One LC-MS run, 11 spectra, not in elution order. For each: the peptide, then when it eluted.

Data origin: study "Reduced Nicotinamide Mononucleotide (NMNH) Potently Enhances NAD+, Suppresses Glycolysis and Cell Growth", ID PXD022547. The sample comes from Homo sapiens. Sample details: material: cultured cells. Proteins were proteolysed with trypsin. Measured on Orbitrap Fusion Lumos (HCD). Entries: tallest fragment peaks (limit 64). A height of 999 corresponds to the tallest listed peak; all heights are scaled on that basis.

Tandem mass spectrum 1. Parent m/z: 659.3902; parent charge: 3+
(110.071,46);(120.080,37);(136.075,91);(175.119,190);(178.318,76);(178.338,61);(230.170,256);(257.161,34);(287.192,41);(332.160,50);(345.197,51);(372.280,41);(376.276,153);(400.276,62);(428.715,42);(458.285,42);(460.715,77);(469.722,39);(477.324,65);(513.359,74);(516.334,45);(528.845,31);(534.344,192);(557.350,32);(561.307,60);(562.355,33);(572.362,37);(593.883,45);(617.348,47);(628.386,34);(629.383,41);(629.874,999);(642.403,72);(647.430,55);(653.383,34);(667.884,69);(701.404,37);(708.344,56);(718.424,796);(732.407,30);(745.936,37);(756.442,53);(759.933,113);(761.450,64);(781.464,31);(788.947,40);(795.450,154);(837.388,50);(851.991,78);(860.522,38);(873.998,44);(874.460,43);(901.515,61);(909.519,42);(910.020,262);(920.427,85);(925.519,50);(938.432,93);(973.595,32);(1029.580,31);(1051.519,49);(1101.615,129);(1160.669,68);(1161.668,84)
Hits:
1. [+229.1629]-GLIEGK[+229.1629]SDPYALVR (0.99)
Assigned peaks:
m/z 175.12: y1 +R
m/z 718.42: y6
m/z 667.88: y10²⁺
m/z 732.41: y11²⁺ +E
m/z 788.95: y12²⁺ +I
m/z 287.19: b1 +[+229.1629]-G
m/z 400.28: b2 +L
m/z 513.36: b3 +I
m/z 642.40: b4 +E
m/z 528.85: b6²⁺ +GK[+229.1629]
m/z 572.36: b7²⁺ +S
m/z 629.87: b8²⁺ +D
m/z 759.93: b10²⁺ +PY
m/z 795.45: b11²⁺ +A
m/z 851.99: b12²⁺ +L
m/z 257.16: y2-NH3
m/z 701.40: y6-NH3
m/z 372.28: a2
m/z 653.38: parent-H2O³⁺
m/z 332.16: int. PYA
m/z 617.35: int. GK[+229.1629]SD
m/z 136.08: imm Y
m/z 230.17: whole tag
RT: 57.9 min

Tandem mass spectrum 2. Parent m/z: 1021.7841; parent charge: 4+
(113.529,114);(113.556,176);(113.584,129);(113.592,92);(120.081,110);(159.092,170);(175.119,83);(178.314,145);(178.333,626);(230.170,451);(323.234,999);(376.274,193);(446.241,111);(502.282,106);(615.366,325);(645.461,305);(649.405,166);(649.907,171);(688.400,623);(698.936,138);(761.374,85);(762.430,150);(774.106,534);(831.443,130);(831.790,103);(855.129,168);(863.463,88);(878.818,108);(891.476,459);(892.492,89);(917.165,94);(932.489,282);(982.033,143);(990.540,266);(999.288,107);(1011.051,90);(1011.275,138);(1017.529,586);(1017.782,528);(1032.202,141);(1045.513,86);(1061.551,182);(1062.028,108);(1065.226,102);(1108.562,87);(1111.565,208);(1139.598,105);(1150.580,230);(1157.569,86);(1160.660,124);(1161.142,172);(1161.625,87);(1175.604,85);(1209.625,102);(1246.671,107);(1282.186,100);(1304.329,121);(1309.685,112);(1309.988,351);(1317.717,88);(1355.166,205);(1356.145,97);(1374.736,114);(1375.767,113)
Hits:
1. [+229.1629]-GTGGIFEVC[+57.0215]WNAAGDK[+229.1629]VGASASDGSVC[+57.0215]VLDLRK[+229.1629] (0.99)
Assigned peaks:
m/z 376.27: y1 +K[+229.1629]
m/z 645.46: y3 +LR
m/z 323.23: y3²⁺
m/z 1375.77: y10
m/z 688.40: y10²⁺
m/z 932.49: y16²⁺
m/z 982.03: y17²⁺ +V
m/z 1160.66: y18²⁺ +K[+229.1629]
m/z 774.11: y18³⁺
m/z 1246.67: y20²⁺ +GD
m/z 831.44: y20³⁺
m/z 1282.19: y21²⁺ +A
m/z 855.13: y21³⁺
m/z 1317.72: y22²⁺ +A
m/z 878.82: y22³⁺
m/z 1374.74: y23²⁺ +N
m/z 1032.20: y25³⁺ +C[+57.0215]W
m/z 1065.23: y26³⁺ +V
m/z 502.28: b4
m/z 615.37: b5 +I
m/z 762.43: b6 +F
m/z 891.48: b7 +E
m/z 990.54: b8 +V
m/z 1150.58: b9 +C[+57.0215]
m/z 1061.55: b16²⁺
m/z 1139.60: b18²⁺ +VG
m/z 1355.17: b23²⁺
m/z 1209.63: b20-H2O²⁺
m/z 1017.53: parent-NH3⁴⁺
m/z 120.08: imm F
m/z 159.09: imm W
m/z 230.17: whole tag
m/z 1017.78: parent-NH3⁴⁺+i
RT: 82.9 min

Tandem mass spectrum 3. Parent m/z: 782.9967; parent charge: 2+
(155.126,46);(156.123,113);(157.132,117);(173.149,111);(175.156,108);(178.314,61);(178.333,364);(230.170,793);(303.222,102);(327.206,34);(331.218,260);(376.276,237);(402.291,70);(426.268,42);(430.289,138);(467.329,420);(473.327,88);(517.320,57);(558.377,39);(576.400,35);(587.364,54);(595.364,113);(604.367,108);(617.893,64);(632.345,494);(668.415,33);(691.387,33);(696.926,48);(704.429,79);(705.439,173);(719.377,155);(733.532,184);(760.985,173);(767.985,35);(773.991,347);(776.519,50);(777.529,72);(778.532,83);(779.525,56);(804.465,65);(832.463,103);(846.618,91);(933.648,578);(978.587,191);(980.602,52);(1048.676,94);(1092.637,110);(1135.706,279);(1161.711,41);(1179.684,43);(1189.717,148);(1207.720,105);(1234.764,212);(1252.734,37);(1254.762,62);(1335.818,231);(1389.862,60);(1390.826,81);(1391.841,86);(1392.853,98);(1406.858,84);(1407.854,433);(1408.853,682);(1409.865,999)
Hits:
1. [+229.1629]-TVSDSIK[+229.1629]K[+229.1629] (0.99)
Assigned peaks:
m/z 376.28: y1 +K[+229.1629]
m/z 733.53: y2 +K[+229.1629]
m/z 846.62: y3 +I
m/z 933.65: y4 +S
m/z 467.33: y4²⁺
m/z 1048.68: y5 +D
m/z 1135.71: y6 +S
m/z 617.89: y7²⁺ +V
m/z 331.22: b1 +[+229.1629]-T
m/z 430.29: b2 +V
m/z 517.32: b3 +S
m/z 632.35: b4 +D
m/z 719.38: b5 +S
m/z 832.46: b6 +I
m/z 1189.72: b7 +K[+229.1629]
m/z 595.36: b7²⁺
m/z 303.22: a1
m/z 402.29: a2
m/z 691.39: a5
m/z 804.47: a6
m/z 773.99: parent-H2O²⁺
m/z 230.17: whole tag
RT: 33.4 min

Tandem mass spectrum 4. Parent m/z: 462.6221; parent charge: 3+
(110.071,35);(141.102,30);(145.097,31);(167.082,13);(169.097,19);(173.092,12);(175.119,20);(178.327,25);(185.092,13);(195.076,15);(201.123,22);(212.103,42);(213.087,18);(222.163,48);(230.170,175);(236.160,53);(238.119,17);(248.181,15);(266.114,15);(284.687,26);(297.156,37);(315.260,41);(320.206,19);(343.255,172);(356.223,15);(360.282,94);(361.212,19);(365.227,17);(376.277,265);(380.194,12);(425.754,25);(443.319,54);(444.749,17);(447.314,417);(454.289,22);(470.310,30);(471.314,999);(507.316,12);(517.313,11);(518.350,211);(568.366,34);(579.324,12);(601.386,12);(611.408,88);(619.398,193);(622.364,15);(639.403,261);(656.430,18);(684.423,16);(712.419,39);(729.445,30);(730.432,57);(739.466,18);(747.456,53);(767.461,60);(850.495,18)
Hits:
1. [+229.1629]-LQPAQTAAK[+229.1629] (0.99)
Assigned peaks:
m/z 376.28: y1 +K[+229.1629]
m/z 447.31: y2 +A
m/z 518.35: y3 +A
m/z 619.40: y4 +T
m/z 747.46: y5 +Q
m/z 343.26: b1 +[+229.1629]-L
m/z 471.31: b2 +Q
m/z 568.37: b3 +P
m/z 639.40: b4 +A
m/z 767.46: b5 +Q
m/z 601.39: y4-H2O
m/z 729.45: y5-H2O
m/z 730.43: y5-NH3
m/z 365.23: y5-H2O²⁺
m/z 454.29: b2-NH3
m/z 850.50: b6-H2O
m/z 315.26: a1
m/z 443.32: a2
m/z 611.41: a4
m/z 739.47: a5
m/z 141.10: int. PA-CO
m/z 145.10: int. TA-CO
m/z 169.10: int. PA
m/z 173.09: int. TA
m/z 297.16: int. QPA
m/z 230.17: whole tag
RT: 33.3 min

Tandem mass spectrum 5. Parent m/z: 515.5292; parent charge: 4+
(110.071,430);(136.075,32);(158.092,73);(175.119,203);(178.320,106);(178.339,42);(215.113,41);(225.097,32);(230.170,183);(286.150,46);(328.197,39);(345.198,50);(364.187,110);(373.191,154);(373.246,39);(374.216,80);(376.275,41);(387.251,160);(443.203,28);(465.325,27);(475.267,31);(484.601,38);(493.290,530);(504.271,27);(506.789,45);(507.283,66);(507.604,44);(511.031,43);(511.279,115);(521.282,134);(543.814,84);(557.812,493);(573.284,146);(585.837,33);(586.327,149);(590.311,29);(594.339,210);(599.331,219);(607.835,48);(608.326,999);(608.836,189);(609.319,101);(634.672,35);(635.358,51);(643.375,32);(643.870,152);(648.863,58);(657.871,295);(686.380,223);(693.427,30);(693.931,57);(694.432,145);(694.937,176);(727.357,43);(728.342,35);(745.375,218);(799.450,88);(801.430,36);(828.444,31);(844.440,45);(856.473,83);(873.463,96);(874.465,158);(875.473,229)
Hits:
1. [+229.1629]-GK[+229.1629]EPDETVHSFAQR (0.99)
Assigned peaks:
m/z 175.12: y1 +R
m/z 374.22: y3 +AQ
m/z 521.28: y4 +F
m/z 745.38: y6 +HS
m/z 373.19: y6²⁺
m/z 844.44: y7 +V
m/z 387.25: b3²⁺ +[+229.1629]-GK[+229.1629]E
m/z 493.29: b5²⁺ +PD
m/z 557.81: b6²⁺ +E
m/z 657.87: b8²⁺ +TV
m/z 484.60: b9³⁺ +H
m/z 158.09: y1-NH3
m/z 286.15: y2-NH3
m/z 590.31: y5-H2O
m/z 727.36: y6-H2O
m/z 728.34: y6-NH3
m/z 364.19: y6-H2O²⁺
m/z 599.33: b7-H2O²⁺
m/z 648.86: b8-H2O²⁺
m/z 511.03: parent-H2O⁴⁺
m/z 511.28: parent-NH3⁴⁺
m/z 225.10: int. HS
m/z 443.20: int. HSFA
m/z 110.07: imm H
m/z 230.17: whole tag
RT: 31.3 min

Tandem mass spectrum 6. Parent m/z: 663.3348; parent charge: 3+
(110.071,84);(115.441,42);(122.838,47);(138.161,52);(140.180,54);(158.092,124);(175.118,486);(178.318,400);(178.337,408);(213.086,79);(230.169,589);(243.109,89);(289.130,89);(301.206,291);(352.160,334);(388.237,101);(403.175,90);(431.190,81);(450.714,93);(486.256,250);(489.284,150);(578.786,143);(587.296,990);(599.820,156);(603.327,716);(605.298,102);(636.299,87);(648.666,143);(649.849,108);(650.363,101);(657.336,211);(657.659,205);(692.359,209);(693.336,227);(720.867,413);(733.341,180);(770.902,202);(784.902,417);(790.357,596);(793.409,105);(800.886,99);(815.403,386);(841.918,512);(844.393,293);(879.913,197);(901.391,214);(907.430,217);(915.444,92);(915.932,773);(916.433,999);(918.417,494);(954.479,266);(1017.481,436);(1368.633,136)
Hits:
1. [+229.1629]-ASTNPDRVQGAGGQNMR (0.99)
Assigned peaks:
m/z 175.12: y1 +R
m/z 733.34: y7
m/z 790.36: y8 +G
m/z 918.42: y9 +Q
m/z 1017.48: y10 +V
m/z 587.30: y11²⁺ +R
m/z 693.34: y13²⁺ +PD
m/z 800.89: y15²⁺ +TN
m/z 844.39: y16²⁺ +S
m/z 301.21: b1 +[+229.1629]-A
m/z 388.24: b2 +S
m/z 489.28: b3 +T
m/z 603.33: b4 +N
m/z 815.40: b6 +PD
m/z 486.26: b7²⁺ +R
m/z 599.82: b9²⁺ +VQ
m/z 692.36: b12²⁺ +GAG
m/z 720.87: b13²⁺ +G
m/z 784.90: b14²⁺ +Q
m/z 841.92: b15²⁺ +N
m/z 907.43: b16²⁺ +M
m/z 158.09: y1-NH3
m/z 289.13: y2-NH3
m/z 403.18: y3-NH3
m/z 901.39: y9-NH3
m/z 578.79: y11-NH3²⁺
m/z 636.30: y12-NH3²⁺
m/z 1368.63: y13-NH3
m/z 954.48: b7-NH3
m/z 657.34: parent-H2O³⁺
m/z 657.66: parent-NH3³⁺
m/z 213.09: int. PD
m/z 243.11: int. QN
m/z 230.17: whole tag
RT: 22.3 min

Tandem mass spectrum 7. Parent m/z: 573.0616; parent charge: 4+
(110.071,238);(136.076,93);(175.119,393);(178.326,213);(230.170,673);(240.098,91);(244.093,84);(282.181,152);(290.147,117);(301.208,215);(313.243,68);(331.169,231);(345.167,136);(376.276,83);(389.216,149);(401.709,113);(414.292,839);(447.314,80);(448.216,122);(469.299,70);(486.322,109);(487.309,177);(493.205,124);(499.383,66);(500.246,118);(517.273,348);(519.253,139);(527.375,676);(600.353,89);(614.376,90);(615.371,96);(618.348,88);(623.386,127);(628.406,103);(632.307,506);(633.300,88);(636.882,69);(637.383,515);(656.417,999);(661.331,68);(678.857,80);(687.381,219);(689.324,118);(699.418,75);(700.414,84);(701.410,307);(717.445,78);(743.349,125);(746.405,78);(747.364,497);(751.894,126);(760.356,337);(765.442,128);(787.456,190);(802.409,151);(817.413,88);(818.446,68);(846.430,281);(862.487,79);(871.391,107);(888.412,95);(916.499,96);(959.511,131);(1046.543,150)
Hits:
1. [+229.1629]-ALIEMEK[+229.1629]QQQDQVDR (0.99)
Assigned peaks:
m/z 175.12: y1 +R
m/z 290.15: y2 +D
m/z 389.22: y3 +V
m/z 517.27: y4 +Q
m/z 632.31: y5 +D
m/z 760.36: y6 +Q
m/z 888.41: y7 +Q
m/z 687.38: y9²⁺ +K[+229.1629]Q
m/z 751.89: y10²⁺ +E
m/z 817.41: y11²⁺ +M
m/z 301.21: b1 +[+229.1629]-A
m/z 414.29: b2 +L
m/z 527.38: b3 +I
m/z 656.42: b4 +E
m/z 787.46: b5 +M
m/z 916.50: b6 +E
m/z 637.38: b7²⁺ +K[+229.1629]
m/z 701.41: b8²⁺ +Q
m/z 765.44: b9²⁺ +Q
m/z 500.25: y4-NH3
m/z 871.39: y7-NH3
m/z 678.86: y9-NH3²⁺
m/z 499.38: a3
m/z 244.09: int. QD
m/z 469.30: int. EK[+229.1629]-H2O
m/z 486.32: int. K[+229.1629]Q
m/z 487.31: int. EK[+229.1629]
m/z 618.35: int. MEK[+229.1629]
m/z 746.41: int. MEK[+229.1629]Q
m/z 230.17: whole tag
RT: 48.0 min

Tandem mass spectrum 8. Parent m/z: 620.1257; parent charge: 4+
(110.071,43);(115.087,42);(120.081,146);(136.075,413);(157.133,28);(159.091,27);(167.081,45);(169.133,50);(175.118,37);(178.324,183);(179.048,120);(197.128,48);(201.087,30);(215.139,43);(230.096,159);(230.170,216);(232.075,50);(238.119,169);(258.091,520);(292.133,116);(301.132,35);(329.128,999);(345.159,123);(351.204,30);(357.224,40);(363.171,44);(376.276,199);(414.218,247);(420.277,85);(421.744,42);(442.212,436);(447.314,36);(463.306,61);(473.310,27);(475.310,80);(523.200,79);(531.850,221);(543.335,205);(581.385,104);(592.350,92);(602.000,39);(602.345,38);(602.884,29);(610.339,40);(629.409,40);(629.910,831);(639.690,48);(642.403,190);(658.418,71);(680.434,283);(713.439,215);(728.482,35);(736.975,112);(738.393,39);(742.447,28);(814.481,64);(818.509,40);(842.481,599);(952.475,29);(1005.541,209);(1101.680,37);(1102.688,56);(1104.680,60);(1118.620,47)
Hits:
1. [+229.1629]-ALEVAEYLTPVLK[+229.1629]ESK[+229.1629] (0.99)
Assigned peaks:
m/z 376.28: y1 +K[+229.1629]
m/z 463.31: y2 +S
m/z 592.35: y3 +E
m/z 475.31: y4²⁺ +K[+229.1629]
m/z 531.85: y5²⁺ +L
m/z 581.39: y6²⁺ +V
m/z 629.91: y7²⁺ +P
m/z 420.28: y7³⁺
m/z 680.43: y8²⁺ +T
m/z 736.98: y9²⁺ +L
m/z 818.51: y10²⁺ +Y
m/z 543.34: b3 +[+229.1629]-ALE
m/z 642.40: b4 +V
m/z 713.44: b5 +A
m/z 842.48: b6 +E
m/z 1005.54: b7 +Y
m/z 1118.62: b8 +L
m/z 814.48: a6
m/z 169.13: int. PV-CO
m/z 197.13: int. PV
m/z 201.09: int. AE
m/z 215.14: int. LT
m/z 136.08: imm Y
m/z 230.17: whole tag
RT: 87.0 min

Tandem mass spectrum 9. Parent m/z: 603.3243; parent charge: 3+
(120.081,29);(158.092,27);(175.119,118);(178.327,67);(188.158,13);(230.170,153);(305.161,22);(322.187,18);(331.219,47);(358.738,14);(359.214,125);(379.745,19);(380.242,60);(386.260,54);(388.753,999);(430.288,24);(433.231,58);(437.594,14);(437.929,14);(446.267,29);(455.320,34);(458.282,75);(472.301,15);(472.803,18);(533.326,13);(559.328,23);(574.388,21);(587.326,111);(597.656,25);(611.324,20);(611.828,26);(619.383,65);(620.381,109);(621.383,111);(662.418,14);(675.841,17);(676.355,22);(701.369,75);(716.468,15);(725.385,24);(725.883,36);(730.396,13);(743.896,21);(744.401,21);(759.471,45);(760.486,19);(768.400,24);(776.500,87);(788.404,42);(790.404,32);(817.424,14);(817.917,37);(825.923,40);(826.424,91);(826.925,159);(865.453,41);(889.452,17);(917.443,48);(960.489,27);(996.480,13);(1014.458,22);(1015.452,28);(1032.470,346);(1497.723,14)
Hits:
1. [+229.1629]-EVENSEDPK[+229.1629]FR (0.99)
Assigned peaks:
m/z 175.12: y1 +R
m/z 322.19: y2 +F
m/z 776.50: y4 +PK[+229.1629]
m/z 388.75: y4²⁺
m/z 446.27: y5²⁺ +D
m/z 611.32: y8²⁺ +NSE
m/z 675.84: y9²⁺ +E
m/z 725.39: y10²⁺ +V
m/z 359.21: b1 +[+229.1629]-E
m/z 458.28: b2 +V
m/z 587.33: b3 +E
m/z 701.37: b4 +N
m/z 788.40: b5 +S
m/z 917.44: b6 +E
m/z 1032.47: b7 +D
m/z 743.90: b9²⁺ +PK[+229.1629]
m/z 817.42: b10²⁺ +F
m/z 158.09: y1-NH3
m/z 305.16: y2-NH3
m/z 662.42: y3-NH3
m/z 759.47: y4-NH3
m/z 380.24: y4-NH3²⁺
m/z 1014.46: b7-H2O
m/z 1015.45: b7-NH3
m/z 331.22: a1
m/z 430.29: a2
m/z 559.33: a3
m/z 889.45: a6
m/z 455.32: int. PK[+229.1629]
m/z 120.08: imm F
m/z 230.17: whole tag
m/z 611.83: y8²⁺+i
m/z 725.88: y10²⁺+i
m/z 744.40: b9²⁺+i
RT: 32.4 min

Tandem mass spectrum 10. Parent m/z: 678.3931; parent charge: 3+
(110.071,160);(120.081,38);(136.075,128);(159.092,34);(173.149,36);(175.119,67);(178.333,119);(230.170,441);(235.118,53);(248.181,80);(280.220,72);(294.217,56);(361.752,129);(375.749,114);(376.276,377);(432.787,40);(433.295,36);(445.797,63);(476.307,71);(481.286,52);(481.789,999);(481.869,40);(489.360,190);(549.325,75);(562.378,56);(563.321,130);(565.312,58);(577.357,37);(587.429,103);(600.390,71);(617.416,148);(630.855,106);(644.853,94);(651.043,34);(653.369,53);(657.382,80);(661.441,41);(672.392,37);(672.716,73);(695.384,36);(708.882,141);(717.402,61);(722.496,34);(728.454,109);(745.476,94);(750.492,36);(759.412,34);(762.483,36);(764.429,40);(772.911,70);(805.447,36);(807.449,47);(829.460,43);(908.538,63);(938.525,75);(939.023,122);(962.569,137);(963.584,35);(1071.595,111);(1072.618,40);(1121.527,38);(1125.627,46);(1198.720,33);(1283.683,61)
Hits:
1. [+229.1629]-K[+229.1629]YPDYYQQIK[+229.1629] (0.99)
Assigned peaks:
m/z 376.28: y1 +K[+229.1629]
m/z 489.36: y2 +I
m/z 617.42: y3 +Q
m/z 745.48: y4 +Q
m/z 908.54: y5 +Y
m/z 1071.60: y6 +Y
m/z 1283.68: y8 +PD
m/z 587.43: b1 +[+229.1629]-K[+229.1629]
m/z 294.22: b1²⁺
m/z 750.49: b2 +Y
m/z 375.75: b2²⁺
m/z 962.57: b4 +PD
m/z 481.79: b4²⁺
m/z 1125.63: b5 +Y
m/z 563.32: b5²⁺
m/z 644.85: b6²⁺ +Y
m/z 708.88: b7²⁺ +Q
m/z 772.91: b8²⁺ +Q
m/z 829.46: b9²⁺ +I
m/z 600.39: y3-NH3
m/z 728.45: y4-NH3
m/z 722.50: a2
m/z 672.39: parent-H2O³⁺
m/z 672.72: parent-NH3³⁺
m/z 136.08: imm Y
m/z 230.17: whole tag
RT: 46.4 min

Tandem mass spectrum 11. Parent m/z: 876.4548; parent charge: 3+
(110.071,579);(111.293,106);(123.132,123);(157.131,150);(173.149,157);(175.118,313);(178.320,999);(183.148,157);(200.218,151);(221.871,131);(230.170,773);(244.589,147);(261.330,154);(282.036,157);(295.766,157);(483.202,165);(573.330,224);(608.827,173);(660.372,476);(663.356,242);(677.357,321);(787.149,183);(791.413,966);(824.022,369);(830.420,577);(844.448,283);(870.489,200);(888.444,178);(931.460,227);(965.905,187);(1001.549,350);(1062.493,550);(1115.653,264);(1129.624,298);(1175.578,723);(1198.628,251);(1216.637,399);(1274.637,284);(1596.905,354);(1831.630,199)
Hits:
1. [+229.1629]-TELSMPIQSHVIMTPQSQSAGR (0.99)
Assigned peaks:
m/z 175.12: y1 +R
m/z 931.46: y9
m/z 1062.49: y10 +M
m/z 1175.58: y11 +I
m/z 1274.64: y12 +V
m/z 660.37: b4
m/z 791.41: b5 +M
m/z 1001.55: b7 +PI
m/z 1216.64: b9 +QS
m/z 677.36: b10²⁺ +H
m/z 110.07: imm H
m/z 230.17: whole tag
RT: 57.5 min